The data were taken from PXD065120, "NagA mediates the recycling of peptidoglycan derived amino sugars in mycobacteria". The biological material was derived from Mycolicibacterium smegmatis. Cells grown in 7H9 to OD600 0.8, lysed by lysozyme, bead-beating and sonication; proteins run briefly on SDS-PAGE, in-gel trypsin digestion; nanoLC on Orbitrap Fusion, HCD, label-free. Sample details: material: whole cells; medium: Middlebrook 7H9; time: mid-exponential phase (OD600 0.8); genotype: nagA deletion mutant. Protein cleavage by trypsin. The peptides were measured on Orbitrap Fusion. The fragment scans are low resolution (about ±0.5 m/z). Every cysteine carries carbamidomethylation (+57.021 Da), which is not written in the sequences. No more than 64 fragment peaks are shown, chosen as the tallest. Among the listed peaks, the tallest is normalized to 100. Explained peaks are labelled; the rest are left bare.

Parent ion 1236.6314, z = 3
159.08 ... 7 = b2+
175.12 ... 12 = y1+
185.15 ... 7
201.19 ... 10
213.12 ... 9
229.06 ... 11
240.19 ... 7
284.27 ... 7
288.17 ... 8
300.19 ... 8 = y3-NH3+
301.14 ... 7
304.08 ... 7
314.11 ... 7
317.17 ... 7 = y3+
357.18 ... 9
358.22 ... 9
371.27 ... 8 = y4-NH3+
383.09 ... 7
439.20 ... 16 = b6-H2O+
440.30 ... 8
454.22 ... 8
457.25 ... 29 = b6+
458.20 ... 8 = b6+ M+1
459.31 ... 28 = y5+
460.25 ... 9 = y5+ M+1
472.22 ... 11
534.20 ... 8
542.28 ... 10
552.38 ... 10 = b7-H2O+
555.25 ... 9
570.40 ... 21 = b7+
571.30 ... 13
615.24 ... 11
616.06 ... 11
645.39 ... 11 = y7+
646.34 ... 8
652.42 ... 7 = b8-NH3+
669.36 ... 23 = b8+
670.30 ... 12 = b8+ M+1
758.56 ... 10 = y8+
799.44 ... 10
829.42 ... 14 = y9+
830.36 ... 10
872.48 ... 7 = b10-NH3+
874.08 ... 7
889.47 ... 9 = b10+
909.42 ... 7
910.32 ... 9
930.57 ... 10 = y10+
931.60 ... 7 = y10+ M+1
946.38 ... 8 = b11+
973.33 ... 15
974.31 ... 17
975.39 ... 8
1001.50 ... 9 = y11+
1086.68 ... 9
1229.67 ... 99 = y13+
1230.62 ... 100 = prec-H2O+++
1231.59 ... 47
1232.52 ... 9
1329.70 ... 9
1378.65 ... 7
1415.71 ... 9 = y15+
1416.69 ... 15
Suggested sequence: TGAAGVIVGYGSTSGVTTSDEVLGISVPMATAIADAAAAR
Reliability: 90%
Other possibilities: none
Elemental formula: C158H263N43O57S; Precursor error: +0.0 ppm; Share of listed intensity explained: 57%; Backbone bonds with an ion: 16 of 39; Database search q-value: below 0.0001; Taxon: Mycolicibacterium smegmatis; Precursor neutral mass: 3706.872 Da; Stretches of unproven order: T1-G2, A3-V6, G9-Y10, S12-I25, S26-V27, P28-M29, A34-D35